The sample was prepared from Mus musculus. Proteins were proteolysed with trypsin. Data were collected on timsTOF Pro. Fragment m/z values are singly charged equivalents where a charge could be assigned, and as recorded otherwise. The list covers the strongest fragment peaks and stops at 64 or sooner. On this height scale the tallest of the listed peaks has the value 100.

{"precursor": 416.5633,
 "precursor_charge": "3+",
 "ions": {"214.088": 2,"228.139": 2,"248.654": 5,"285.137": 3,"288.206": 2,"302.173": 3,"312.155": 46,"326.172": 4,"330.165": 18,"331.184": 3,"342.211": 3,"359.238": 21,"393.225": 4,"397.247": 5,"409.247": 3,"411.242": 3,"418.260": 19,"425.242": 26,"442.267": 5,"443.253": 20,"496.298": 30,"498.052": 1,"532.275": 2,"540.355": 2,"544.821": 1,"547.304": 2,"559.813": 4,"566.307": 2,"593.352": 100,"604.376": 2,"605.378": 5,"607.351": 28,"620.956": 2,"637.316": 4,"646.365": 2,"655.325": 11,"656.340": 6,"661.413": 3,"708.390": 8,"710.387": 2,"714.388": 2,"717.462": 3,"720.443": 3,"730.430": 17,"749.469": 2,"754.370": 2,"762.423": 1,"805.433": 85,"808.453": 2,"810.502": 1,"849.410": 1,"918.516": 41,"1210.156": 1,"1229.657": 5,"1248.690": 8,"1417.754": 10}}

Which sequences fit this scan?
EK(+72.02)IPDPHALR
Chance of being right: 85%
Not ruled out: something unlisted (prob. 15%)

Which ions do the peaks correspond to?
288.206: y2
359.238: y3
496.298: y4
248.654: y4²⁺
593.352: y5
708.390: y6
805.433: y7
918.516: y8
559.813: y9²⁺
330.165: b2
443.253: b3
655.325: b5
342.211: y3-NH3
312.155: b2-H2O
425.242: b3-H2O
637.316: b5-H2O
302.173: a2
326.172: internal IPD

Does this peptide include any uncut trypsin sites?
Missed sites: 0.

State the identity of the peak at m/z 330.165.
The ion at m/z 330.165 is b2, corresponding to the first 2 residues (EK), charge 1+.